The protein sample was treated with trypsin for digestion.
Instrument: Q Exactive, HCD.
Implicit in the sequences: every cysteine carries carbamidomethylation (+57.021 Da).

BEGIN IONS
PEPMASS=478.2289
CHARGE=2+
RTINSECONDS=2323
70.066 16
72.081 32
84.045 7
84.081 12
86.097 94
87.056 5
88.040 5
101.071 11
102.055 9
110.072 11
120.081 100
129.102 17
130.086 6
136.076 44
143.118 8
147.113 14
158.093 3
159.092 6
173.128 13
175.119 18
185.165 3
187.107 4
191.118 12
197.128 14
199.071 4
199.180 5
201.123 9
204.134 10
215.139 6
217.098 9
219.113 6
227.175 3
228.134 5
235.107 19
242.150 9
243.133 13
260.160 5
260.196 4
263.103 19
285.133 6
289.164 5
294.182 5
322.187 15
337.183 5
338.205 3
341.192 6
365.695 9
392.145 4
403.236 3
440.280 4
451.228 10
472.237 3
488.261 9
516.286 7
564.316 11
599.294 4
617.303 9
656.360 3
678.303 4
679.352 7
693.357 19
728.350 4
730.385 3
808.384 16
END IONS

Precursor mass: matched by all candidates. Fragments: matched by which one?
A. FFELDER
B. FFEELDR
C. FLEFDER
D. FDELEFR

The peptide is FDELEFR (D).

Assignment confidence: 0.99
Identified fragments:
84.045  immonium E-H2O
86.097  immonium L/I
88.040  immonium D
102.055  immonium E
120.081  immonium F
158.093  y1-NH3+
175.119  y1+
215.139  EL-CO internal
235.107  a2+
243.133  EL internal
263.103  b2+
322.187  y2+
392.145  b3+
451.228  y3+
564.316  y4+
693.357  y5+
808.384  y6+
Apparently also in the isolation window: KDDLLAVYNQVR [z=3] - b4+ 472.237, y4+ 516.286, b6+ 656.360, y5+ 679.352